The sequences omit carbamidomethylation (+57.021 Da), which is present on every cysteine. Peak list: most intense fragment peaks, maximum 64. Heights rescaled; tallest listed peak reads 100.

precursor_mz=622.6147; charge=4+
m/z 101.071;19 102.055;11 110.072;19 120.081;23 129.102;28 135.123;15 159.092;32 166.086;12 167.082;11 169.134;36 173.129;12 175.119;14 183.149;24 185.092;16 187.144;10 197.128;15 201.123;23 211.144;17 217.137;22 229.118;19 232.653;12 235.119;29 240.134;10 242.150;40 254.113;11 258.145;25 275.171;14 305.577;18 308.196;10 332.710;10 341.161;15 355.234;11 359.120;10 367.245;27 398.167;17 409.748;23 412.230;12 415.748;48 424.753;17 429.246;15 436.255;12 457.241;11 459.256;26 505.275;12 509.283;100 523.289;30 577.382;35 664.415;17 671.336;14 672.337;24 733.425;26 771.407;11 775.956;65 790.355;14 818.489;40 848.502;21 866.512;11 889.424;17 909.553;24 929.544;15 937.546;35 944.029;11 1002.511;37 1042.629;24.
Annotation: 101.071 (immonium Q) | 110.072 (immonium H) | 129.102 (y1-H2O+) | 175.119 (b3-H2O++) | 232.653 (b4++) | 258.145 (y2-NH3+) | 275.171 (y2+) | 308.196 (internal-PIP) | 332.710 (b6++) | 367.245 (b3+) | 409.748 (y7++) | 412.230 (y3+) | 424.753 (b8-H2O++) | 436.255 (internal-PPIQ) | 509.283 (y4+) | 523.289 (internal-PPIQS) | 577.382 (b5+) | 664.415 (b6+) | 775.956 (y14++) | 818.489 (y7+) | 848.502 (b8-H2O+) | 866.512 (b8+) | 909.553 (a9+) | 937.546 (b9+)
Peptide call: RPIPISTTAPPIQSPLPVIPHQK
Estimated probability: 0.90
PTMs: none; Elemental formula: C115H191N31O30; Precursor error: -3.1 ppm; Cleavages seen: 10 of 22; Protein match: LIM domain-binding protein 3 (Ldb3, Q9JKS4); Position in protein: 85-107; Organism: Mus musculus; Residues the ladder does not order: R1-I3, P10-L16, P17-I19, Q22-K23

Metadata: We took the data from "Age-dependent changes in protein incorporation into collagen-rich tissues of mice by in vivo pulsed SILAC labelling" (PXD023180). organism=Mus musculus. Sample details: treatment: pulsed SILAC heavy lysine diet. Peptides were produced with trypsin as the protease. These are HCD spectra.